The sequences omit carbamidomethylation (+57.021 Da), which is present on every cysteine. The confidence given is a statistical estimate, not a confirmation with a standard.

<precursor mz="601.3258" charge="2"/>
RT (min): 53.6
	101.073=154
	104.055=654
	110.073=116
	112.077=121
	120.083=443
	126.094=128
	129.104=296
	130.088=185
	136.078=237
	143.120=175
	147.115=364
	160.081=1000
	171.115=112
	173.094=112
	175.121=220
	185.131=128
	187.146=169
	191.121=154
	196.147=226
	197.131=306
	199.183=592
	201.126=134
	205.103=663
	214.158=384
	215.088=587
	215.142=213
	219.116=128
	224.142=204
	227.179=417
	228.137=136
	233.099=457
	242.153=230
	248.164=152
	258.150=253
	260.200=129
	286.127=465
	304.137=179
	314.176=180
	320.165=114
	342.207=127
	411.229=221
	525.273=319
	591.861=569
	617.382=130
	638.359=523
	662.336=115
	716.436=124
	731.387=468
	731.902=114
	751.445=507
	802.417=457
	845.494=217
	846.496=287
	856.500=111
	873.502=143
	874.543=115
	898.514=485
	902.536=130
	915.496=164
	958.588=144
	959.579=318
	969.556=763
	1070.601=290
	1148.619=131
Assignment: MTAFLLNYTK (0.99)
Modified residues: none; Molecular formula: C56H88N12O15S; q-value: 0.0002; Protein match: Polysaccharide deacetylase family protein (RAK27_15735, A0AAW9JU72); Organism: Carnobacterium maltaromaticum; Order not shown by the fragments: none
Annotation: y1 147.115, y2 248.164, y3 411.229, y4 525.273, y5 638.359, y6 751.445, y7 898.514, y8 969.556, y9 1070.601, b2 233.099, b3 304.137, y1-H2O 129.104, y1-NH3 130.088, b2-H2O 215.088, b3-H2O 286.127, a2 205.103, int(TA) 173.094, int(AF-CO) 191.121, int(LL-CO) 199.183, int(AF) 219.116, int(LL) 227.179, int(LN) 228.137, int(TAF) 320.165, imm M 104.055, imm F 120.083, imm Y 136.078

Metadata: The sample: material: bacterial cells; medium: meat simulation medium; time: exponential growth phase. Proteins were cut into peptides with trypsin. Fragment spectra were generated by HCD and measured on Q Exactive HF-X.